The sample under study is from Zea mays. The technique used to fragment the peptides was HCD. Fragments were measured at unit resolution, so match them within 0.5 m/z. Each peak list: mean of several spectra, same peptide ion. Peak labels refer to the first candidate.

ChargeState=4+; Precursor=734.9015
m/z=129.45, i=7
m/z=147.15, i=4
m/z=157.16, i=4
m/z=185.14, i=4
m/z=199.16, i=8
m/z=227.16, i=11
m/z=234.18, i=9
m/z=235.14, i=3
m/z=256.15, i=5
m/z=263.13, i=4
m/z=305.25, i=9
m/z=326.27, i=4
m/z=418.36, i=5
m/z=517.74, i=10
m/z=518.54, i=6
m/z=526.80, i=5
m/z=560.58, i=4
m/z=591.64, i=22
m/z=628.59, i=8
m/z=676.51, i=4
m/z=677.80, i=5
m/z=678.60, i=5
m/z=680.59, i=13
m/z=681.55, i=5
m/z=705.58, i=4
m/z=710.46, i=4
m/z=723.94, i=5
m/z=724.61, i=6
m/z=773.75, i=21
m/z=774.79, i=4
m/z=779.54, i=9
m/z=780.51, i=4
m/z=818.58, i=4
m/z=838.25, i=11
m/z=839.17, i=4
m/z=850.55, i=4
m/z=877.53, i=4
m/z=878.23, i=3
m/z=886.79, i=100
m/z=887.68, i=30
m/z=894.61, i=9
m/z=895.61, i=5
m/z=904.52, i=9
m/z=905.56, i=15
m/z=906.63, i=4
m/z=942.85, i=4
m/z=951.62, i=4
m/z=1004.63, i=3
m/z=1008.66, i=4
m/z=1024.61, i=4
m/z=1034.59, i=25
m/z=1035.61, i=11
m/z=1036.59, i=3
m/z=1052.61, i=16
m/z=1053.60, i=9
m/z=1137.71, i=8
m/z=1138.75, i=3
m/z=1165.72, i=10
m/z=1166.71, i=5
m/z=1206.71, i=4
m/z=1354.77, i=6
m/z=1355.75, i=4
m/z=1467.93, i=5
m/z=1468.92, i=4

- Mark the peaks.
  y16 2+ = 886.79, b11-H2O = 1034.59, y16 3+ = 591.64, y14 2+ = 773.75, b11 = 1052.61, y8-NH3 = 905.56, y12 2+ or b7 = 680.59, y15 2+ or b17 2+ = 838.25, b12 = 1165.72, y3 = 305.25, b9 = 894.61, b11 13C = 1053.60, y8-H2O = 904.52, y2 = 234.18, b8 = 779.54, b12 13C = 1166.71, b9 13C = 895.61, y4 = 418.36, y13 2+ = 723.94, b10 = 951.62, y1 = 147.15, a11 = 1024.61, y8-NH3 13C = 906.63, a2 = 157.16, b2 = 185.14

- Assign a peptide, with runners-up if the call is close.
  ALGRPNAVDGTIPEVSPALREEFVIASK
Confidence in the match: 0.99
Alternatives: none found

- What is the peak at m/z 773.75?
  Peak m/z 773.75 -> y14 2+: the last 14 residues (VSPALREEFVIASK), charge 2+.